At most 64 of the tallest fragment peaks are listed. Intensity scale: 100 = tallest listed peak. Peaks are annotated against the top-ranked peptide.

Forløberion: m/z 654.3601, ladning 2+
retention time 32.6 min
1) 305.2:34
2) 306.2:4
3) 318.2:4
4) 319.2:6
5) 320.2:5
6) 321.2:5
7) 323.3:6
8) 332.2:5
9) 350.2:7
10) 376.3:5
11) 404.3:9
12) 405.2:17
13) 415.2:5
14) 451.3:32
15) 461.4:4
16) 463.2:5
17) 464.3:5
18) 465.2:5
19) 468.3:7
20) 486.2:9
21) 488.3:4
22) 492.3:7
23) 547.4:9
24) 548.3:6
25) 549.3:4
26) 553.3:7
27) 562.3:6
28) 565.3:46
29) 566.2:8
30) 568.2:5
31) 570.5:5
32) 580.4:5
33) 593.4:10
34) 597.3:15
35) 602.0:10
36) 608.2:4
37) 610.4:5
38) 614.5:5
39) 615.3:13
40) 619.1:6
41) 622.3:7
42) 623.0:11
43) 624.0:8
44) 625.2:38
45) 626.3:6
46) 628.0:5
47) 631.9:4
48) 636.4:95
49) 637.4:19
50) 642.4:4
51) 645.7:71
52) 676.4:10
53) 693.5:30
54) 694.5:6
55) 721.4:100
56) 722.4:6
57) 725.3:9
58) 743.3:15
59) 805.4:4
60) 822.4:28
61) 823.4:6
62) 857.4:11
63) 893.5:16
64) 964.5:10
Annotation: 451.3 (y1+ +K[TMTpro]), 565.3 (y2+ +N), 693.5 (y3+ +Q), 822.4 (y4+ +E), 893.5 (y5+ +A), 964.5 (y6+ +A), 415.2 (b4+), 486.2 (b5+ +A), 615.3 (b6+ +E), 743.3 (b7+ +Q), 857.4 (b8+ +N), 676.4 (y3-NH3+), 805.4 (y4-NH3+), 468.3 (b5-H2O+), 597.3 (b6-H2O+), 725.3 (b7-H2O+), 547.4 (y2-H2O+ or y7++), 645.7 (prec-H2O++), 566.2 (y2+ isotope), 694.5 (y3+ isotope), 823.4 (y4+ isotope)
Ranking:
1. LTEAAEQNK[TMTpro]	very high, 99%
Intensity explained: 41%
Source protein: Neurofilament medium polypeptide (NEFM, P07197)
Protein positions: 299-307
Measured neutral mass: 1306.706 Da
Stretches of unproven order: L1-E3

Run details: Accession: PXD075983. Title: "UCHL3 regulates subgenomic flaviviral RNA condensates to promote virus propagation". Sample source (organism): Homo sapiens. Recorded for this sample: strain: HEK293; material: streptavidin pulldown of cell lysate; extract: biotinylated proteins (BASU proximity labelling, streptavidin enrichment); mixed conditions: ZIKV sfRNA-BoxB or control RNA motif, Zika virus or mock infection. Proteolysis was carried out with trypsin. Spectra were recorded on Q Exactive HF using CID fragmentation. Fragment masses are of low resolution, good to about 0.5 m/z.